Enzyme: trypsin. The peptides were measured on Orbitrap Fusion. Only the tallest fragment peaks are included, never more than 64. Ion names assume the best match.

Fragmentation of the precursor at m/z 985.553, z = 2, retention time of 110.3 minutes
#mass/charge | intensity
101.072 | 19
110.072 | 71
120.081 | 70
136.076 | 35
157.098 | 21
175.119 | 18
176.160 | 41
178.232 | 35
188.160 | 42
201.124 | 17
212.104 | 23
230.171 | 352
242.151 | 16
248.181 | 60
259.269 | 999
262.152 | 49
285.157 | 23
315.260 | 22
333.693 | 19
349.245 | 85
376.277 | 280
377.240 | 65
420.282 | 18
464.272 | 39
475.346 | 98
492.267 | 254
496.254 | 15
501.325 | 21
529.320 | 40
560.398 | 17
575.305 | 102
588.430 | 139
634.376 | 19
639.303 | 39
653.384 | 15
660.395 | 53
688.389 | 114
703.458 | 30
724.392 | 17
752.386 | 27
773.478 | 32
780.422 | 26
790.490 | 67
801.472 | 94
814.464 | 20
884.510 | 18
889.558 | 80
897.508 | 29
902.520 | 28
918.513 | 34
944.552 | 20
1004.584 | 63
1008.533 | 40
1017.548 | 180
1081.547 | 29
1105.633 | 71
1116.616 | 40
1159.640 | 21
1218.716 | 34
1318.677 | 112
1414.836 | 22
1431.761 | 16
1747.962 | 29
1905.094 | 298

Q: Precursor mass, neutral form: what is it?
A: That works out to 1969.091 Da: (m/z − 1.00728) × 2.

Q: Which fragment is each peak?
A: 376.277 [y(1) +K(+229.16)]; 475.346 [y(2) +V]; 588.430 [y(3) +I]; 703.458 [y(4) +D]; 790.490 [y(5) +S]; 889.558 [y(6) +V]; 1004.584 [y(7) +D]; 1105.633 [y(8) +T]; 1218.716 [y(9) +L]; 377.240 [b(1) +(+229.16)-F]; 492.267 [b(2) +D]; 639.303 [b(3) +M(+15.99)]; 752.386 [b(4) +L]; 1081.547 [b(7) +LTD]; 1414.836 [y(11)-64]; 575.305 [b(3)-64]; 688.389 [b(4)-64]; 801.472 [b(5)-64]; 902.520 [b(6)-64]; 1017.548 [b(7)-64]; 1116.616 [b(8)-64]; 1318.677 [b(10)-64]; 1431.761 [b(11)-64]; 349.245 [a(1)]; 464.272 [a(2)]; 724.392 [a(4)]; 120.081 [immonium F]; 230.171 [intact tag]

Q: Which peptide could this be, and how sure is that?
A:
- (+229.16)-FDM(+15.99)LLTDVSDIVK(+229.16) (confidence 99%)

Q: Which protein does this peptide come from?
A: Aspartate--tRNA(Asp/Asn) ligase (aspS, O32038), residues 295 to 307.

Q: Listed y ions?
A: y1, y2, y3, y4, y5, y6, y7, y8 and y9.